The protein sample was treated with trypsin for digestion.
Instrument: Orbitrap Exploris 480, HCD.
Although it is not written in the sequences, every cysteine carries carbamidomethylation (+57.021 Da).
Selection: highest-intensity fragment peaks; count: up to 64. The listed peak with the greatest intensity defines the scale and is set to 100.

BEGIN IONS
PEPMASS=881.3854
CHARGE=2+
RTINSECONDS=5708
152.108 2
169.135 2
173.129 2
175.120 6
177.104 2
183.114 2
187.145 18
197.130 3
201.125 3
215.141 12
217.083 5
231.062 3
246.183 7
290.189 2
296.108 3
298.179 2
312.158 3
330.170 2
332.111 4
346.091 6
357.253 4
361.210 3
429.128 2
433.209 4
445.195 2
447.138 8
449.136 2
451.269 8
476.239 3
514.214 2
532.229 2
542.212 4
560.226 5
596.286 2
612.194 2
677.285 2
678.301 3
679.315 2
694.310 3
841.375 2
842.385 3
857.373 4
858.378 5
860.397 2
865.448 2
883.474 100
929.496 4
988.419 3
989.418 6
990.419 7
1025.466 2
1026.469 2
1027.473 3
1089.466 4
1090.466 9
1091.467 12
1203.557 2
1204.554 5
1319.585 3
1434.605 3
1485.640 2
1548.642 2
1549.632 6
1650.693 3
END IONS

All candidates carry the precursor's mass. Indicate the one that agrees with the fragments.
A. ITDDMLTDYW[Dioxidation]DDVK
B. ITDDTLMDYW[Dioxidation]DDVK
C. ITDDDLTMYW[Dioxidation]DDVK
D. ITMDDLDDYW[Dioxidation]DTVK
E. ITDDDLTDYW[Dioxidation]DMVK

Option C: ITDDDLTMYW[Dioxidation]DDVK.

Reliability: good, 90%
Peak assignments:
* 187.145 = a2
* 215.141 = b2
* 447.138 = int. TDDD
* 246.183 = y2
* 346.091 = int. DDD
* 560.226 = b5
* 857.373 = y6
* 332.111 = int. TDD
* 1089.466 = y8
* 542.212 = b5-H2O
* 476.239 = y4
* 361.210 = y3
* 197.130 = b2-H2O
* 694.310 = y5
* 988.419 = y7
* 312.158 = b3-H2O
* 449.136 = int. W[Dioxidation]DD
* 445.195 = b4
* 532.229 = a5
* 330.170 = b3
* 677.285 = y5-NH3